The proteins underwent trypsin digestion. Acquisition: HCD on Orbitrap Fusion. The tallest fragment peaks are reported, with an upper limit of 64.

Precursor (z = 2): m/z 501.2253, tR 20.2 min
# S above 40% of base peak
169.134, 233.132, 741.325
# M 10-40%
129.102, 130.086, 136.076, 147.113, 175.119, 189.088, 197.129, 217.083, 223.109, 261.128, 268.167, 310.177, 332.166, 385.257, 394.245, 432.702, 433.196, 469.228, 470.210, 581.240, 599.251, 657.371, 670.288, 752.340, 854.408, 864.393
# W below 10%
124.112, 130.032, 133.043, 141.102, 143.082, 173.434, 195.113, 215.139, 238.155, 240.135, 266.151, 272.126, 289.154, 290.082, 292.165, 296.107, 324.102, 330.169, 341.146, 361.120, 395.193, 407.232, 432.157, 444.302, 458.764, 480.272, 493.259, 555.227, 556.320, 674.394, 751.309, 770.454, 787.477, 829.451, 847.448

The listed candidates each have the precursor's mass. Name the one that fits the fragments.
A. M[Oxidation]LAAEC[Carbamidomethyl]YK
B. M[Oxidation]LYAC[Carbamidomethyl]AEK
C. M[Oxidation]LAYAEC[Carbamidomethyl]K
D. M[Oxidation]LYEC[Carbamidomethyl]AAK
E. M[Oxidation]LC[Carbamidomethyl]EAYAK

M[Oxidation]LAAEC[Carbamidomethyl]YK (A). Number of matched b and y ions: 9 for A, 4 for B, 6 for C, 4 for D and 4 for E.

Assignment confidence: near certain, 99%
Matched peaks: 147.113 y(1)+ +K | 310.177 y(2)+ +Y | 470.210 y(3)+ +C[Carbamidomethyl] | 599.251 y(4)+ +E | 670.288 y(5)+ +A | 741.325 y(6)+ +A | 854.408 y(7)+ +L | 261.128 b(2)+ +M[Oxidation]L | 332.166 b(3)+ +A | 129.102 y(1)-H2O+ | 130.086 y(1)-NH3+ | 292.165 y(2)-H2O+ | 581.240 y(4)-H2O+ | 197.129 b(2)-CH4SO+ | 268.167 b(3)-CH4SO+ | 233.132 a(2)+ | 469.228 prec-CH4SO++ | 143.082 AA internal | 272.126 AAE internal | 290.082 EC[Carbamidomethyl] internal | 296.107 C[Carbamidomethyl]Y-CO internal | 324.102 C[Carbamidomethyl]Y internal | 361.120 AEC[Carbamidomethyl] internal | 432.157 AAEC[Carbamidomethyl] internal | 133.043 imm(C(cam)) | 136.076 imm(Y)